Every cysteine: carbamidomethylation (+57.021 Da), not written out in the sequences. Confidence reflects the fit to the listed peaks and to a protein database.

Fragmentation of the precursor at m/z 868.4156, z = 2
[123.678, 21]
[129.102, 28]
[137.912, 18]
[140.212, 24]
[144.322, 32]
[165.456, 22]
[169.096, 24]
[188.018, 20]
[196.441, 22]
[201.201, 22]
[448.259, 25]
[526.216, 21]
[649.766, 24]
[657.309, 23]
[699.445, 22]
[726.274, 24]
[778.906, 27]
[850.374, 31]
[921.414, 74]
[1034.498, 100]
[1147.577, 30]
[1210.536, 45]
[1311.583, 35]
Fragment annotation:
850.37	y8
921.41	y9 +A
1034.50	y10 +L
1147.58	y11 +I
129.10	y1-H2O
169.10	b2-H2O
Best hit: VSSGEEILATDATDAEK
Assignment confidence: good
Mods: none
Theoretical neutral mass: 1734.8160 Da
Error: +0.4 ppm
Explained intensity: 40%
Cleavages seen: 4 of 16
Taxon: Sparus aurata
Observed mass: 1734.817 Da
Order not shown by the fragments: V1-E6, T10-K17

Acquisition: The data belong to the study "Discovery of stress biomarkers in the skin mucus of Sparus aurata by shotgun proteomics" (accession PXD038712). Source organism: Sparus aurata. Sample details: material: skin mucus; treatment: hypoxia. Enzyme: trypsin. Tandem mass spectra were obtained on Q Exactive.